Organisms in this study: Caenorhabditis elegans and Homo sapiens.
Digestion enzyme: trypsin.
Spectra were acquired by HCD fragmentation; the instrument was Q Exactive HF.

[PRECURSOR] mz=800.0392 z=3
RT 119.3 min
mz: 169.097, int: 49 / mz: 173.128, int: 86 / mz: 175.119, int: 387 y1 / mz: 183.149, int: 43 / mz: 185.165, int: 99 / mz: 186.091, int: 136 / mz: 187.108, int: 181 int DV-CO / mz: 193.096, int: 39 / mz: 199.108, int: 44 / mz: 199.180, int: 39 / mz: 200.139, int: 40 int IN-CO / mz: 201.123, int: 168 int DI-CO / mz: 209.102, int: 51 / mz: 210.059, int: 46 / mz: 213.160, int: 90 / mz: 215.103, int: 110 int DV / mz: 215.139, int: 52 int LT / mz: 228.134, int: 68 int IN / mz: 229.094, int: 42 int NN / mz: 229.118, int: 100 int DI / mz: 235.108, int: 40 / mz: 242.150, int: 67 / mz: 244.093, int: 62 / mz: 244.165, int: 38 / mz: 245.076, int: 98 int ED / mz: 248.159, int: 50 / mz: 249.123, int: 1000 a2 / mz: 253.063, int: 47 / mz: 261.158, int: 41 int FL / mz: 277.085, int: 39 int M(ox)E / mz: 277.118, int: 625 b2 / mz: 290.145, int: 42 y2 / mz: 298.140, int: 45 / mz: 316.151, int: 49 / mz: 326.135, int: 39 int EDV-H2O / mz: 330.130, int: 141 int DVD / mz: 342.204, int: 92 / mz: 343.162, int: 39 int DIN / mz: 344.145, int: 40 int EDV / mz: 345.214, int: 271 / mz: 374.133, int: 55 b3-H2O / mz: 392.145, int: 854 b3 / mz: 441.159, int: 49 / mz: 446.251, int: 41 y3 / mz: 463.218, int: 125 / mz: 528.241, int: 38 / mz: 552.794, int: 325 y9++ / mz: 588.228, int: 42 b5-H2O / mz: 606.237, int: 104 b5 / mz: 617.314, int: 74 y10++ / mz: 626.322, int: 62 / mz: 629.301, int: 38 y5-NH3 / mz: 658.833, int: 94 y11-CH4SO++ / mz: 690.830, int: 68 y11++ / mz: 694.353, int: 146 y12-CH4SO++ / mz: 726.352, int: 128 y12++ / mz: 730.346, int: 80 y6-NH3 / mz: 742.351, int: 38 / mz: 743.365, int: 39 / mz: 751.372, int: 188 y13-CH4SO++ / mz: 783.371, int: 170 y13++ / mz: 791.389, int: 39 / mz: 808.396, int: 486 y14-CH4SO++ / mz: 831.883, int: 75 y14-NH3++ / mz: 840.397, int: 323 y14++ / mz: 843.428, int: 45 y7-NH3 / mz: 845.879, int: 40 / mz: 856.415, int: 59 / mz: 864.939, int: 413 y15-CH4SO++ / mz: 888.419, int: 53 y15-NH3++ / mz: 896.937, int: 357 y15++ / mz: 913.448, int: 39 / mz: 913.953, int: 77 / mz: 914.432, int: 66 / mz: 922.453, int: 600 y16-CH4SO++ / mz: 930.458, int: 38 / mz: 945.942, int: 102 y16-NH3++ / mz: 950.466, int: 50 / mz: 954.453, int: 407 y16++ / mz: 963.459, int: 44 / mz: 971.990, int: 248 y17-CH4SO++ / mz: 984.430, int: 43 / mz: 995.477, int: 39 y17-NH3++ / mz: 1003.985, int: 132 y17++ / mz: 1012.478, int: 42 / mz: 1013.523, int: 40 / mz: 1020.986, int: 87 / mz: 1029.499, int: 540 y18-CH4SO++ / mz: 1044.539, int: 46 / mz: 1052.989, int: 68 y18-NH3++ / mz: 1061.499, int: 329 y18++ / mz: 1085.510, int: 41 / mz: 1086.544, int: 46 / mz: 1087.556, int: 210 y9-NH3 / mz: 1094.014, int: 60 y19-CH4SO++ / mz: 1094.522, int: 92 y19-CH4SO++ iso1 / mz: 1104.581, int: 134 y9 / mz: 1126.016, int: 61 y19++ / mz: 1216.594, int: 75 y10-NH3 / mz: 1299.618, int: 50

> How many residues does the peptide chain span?
Its length is 20 residues.

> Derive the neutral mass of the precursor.
Take the m/z, subtract 1.00728, multiply what remains by 3, and you get 2397.096 Da.

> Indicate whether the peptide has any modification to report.
Yes; oxidation on M10.

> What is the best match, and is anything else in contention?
{"FEDVDINNAM(ox)EPFLTAERDR": 0.99}

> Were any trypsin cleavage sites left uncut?
1 skipped, after R18.